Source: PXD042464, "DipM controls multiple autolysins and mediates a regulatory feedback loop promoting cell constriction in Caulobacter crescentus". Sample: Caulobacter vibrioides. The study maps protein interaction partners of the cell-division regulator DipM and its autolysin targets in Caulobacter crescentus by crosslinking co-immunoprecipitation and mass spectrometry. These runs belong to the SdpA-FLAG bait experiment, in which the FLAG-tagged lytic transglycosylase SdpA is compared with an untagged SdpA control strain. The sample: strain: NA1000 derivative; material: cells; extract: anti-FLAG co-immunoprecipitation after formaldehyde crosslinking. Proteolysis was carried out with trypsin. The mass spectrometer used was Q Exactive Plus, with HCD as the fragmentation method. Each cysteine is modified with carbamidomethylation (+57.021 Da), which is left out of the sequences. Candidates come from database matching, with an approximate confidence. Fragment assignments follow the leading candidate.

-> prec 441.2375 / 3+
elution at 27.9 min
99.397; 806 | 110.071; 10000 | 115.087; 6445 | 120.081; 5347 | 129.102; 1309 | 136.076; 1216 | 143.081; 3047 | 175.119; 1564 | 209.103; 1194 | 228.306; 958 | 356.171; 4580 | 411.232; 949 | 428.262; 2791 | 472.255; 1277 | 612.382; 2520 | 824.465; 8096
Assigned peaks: 175.119 -> y1 +R, 428.262 -> y4 +PGV, 612.382 -> y6 +IA, 824.465 -> y8 +PD, 143.081 -> b2 +AA, 411.232 -> y4-17, 472.255 -> y9-18(2+), 115.087 -> a2, 209.103 -> AH internal, 356.171 -> FAH internal, 110.071 -> imm H, 120.081 -> imm F
Best candidate: AAFAHPDIAPGVR
Certainty: fairly confident
Not ruled out: -
Mods: none
Calculated mass: 1320.6939 Da
Error: -2.4 ppm
Explained intensity: 92%
Bonds covered: 5 of 12
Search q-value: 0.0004
Measured neutral mass: 1320.691 Da
Residues the ladder does not order: F3-H5, P6-D7, I8-A9, P10-V12